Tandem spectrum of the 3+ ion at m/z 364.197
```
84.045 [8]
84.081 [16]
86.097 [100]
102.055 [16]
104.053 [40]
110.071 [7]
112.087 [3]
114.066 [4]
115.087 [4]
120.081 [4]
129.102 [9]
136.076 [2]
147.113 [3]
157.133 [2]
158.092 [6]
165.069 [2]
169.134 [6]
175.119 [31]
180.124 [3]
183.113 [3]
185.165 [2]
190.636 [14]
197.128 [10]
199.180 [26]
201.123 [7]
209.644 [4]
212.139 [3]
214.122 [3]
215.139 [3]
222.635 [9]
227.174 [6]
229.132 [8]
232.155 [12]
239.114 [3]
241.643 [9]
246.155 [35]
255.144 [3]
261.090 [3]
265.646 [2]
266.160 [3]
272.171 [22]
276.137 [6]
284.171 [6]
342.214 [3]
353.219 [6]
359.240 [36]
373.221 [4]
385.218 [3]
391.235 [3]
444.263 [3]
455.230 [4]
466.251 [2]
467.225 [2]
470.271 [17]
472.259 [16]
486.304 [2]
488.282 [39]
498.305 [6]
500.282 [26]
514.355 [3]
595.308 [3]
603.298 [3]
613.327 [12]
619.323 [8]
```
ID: M[Oxidation]KPVMELAR [confident, 99%]
Mods: oxidation on M1; Molecular formula: C46H83N13O13S2; Calculated monoisotopic mass: 1089.5675 Da; Explained intensity: 63%; Bonds covered: 6 of 8; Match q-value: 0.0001; Precursor neutral mass: 1089.569 Da
Fragment annotation:
- immonium L/I, 86.097
- immonium M, 104.053
- y4, 488.282
- y3, 359.240
- y2, 246.155
- y1, 175.119
- y4-H2O, 470.271
- b4, 472.259
- immonium K-NH3, 84.081
- immonium E, 102.055
- int(PV), 197.128
- y5, 619.323
- immonium E-H2O, 84.045
- y2-NH3, 229.132
- b2, 276.137
- int(PV-CO), 169.134
- y1-NH3, 158.092
- b4-NH3, 455.230
- y3++, 180.124
- b2-CH4SO, 212.139
- y3-NH3, 342.214
- a4, 444.263
- immonium R-NH3, 112.087
- int(ME), 261.090
- b5, 603.298

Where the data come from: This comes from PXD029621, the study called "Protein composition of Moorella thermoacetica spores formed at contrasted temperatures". Derived from Moorella thermoacetica ATCC 39073. Conditions of this sample: strain: ATCC 39073; material: spores; treatment: sporulation at 55 °C; medium: meat liver agar; extract: total spore protein extract. Digested with trypsin. MS instrument: Exactive Plus | fragmentation: HCD.